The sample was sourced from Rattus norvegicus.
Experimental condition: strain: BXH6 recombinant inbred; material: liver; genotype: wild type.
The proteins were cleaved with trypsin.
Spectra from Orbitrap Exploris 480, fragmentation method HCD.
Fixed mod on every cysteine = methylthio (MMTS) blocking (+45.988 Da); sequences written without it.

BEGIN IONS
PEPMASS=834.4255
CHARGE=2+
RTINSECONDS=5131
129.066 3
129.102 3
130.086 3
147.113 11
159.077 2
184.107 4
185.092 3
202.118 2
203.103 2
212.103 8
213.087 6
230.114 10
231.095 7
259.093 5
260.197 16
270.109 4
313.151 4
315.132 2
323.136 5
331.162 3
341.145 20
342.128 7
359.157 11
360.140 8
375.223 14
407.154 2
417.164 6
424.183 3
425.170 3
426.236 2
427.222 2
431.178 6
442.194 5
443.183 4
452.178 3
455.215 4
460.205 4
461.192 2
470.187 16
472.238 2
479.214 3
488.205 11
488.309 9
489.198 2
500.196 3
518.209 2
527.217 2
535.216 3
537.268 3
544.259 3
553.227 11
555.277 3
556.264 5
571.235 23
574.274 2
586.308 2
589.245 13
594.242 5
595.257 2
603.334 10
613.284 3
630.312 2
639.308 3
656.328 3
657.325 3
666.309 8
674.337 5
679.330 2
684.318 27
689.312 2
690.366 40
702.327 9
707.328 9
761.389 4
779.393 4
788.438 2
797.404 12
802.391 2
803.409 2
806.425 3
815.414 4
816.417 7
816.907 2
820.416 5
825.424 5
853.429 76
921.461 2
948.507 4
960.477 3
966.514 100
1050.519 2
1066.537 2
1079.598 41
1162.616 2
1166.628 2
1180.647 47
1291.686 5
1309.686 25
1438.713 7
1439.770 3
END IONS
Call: AGTEETILYSDIDLK - 99%
Mass error: +3.8 ppm
Matched intensity: 76%
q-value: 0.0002
Identified fragments: y1 +K at 147.113 | y2 +L at 260.197 | y3 +D at 375.223 | y4 +I at 488.309 | y5 +D at 603.334 | y6 +S at 690.366 | y7 +Y at 853.429 | y7^2 at 427.222 | y8 +L at 966.514 | y9 +I at 1079.598 | y10 +T at 1180.647 | y11 +E at 1309.686 | b2 +AG at 129.066 | b3 +T at 230.114 | b4 +E at 359.157 | b6 +ET at 589.245 | b7 +I at 702.327 | b8 +L at 815.414 | y1-H2O at 129.102 | y1-NH3 at 130.086 | y5-NH3 at 586.308 | y8-H2O at 948.507 | y11-H2O at 1291.686 | y13-H2O^2 at 761.389 | b3-H2O at 212.103 | b4-H2O at 341.145 | b5-H2O at 470.187 | b6-H2O at 571.235 | b7-H2O at 684.318 | b8-H2O at 797.404 | b9-H2O at 960.477 | a3 at 202.118 | a4 at 331.162 | a7 at 674.337 | p-H2O^2 at 825.424 | int GT at 159.077 | int TE-CO at 203.103 | int TE-H2O at 213.087 | int TE at 231.095 | int EE at 259.093 | int TEE-H2O at 342.128 | int TEE at 360.140 | int GTEE at 417.164 | int SDID at 431.178 | int LYSD at 479.214